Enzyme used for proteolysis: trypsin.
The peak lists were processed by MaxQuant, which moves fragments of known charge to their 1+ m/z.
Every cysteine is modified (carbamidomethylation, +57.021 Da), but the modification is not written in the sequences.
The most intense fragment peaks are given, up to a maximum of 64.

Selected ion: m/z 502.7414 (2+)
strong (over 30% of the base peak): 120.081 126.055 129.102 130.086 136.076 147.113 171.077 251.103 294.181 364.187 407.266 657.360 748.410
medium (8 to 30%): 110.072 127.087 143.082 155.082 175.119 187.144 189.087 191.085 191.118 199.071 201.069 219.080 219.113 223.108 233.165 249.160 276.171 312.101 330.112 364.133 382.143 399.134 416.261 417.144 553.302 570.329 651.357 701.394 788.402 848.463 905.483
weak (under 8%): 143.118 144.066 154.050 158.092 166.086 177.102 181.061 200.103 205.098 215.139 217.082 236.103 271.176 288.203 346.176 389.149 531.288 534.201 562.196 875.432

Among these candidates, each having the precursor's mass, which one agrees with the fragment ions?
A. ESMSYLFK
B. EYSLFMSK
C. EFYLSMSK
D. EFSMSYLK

The answer is A, ESMSYLFK. Matching the b and y ions to the spectrum gives 8 for A, 2 for B, 2 for C and 2 for D.

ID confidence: firm, 99%
Assigned peaks: Imm-F at 120.081; y1-H2O+ at 129.102; y1-NH3+ at 130.086; Imm-Y at 136.076; y1+ at 147.113; a2+ at 189.087; int(SM-CO) at 191.085; b2-H2O+ at 199.071; int(SM-H2O) at 201.069; b2+ at 217.082; int(SM) at 219.080; int(SY-CO) at 223.108; int(SY) at 251.103; y2-H2O+ at 276.171; y2+ at 294.181; b3-H2O+ at 330.112; int(SYL-H2O) at 346.176; int(MSY-H2O) at 364.133; int(SYL) at 364.187; int(MSY) at 382.143; y3+ at 407.266; b4-H2O+ at 417.144; y4-NH3+ at 553.302; y4+ at 570.329; y5+ at 657.360; y6+ at 788.402; y7+ at 875.432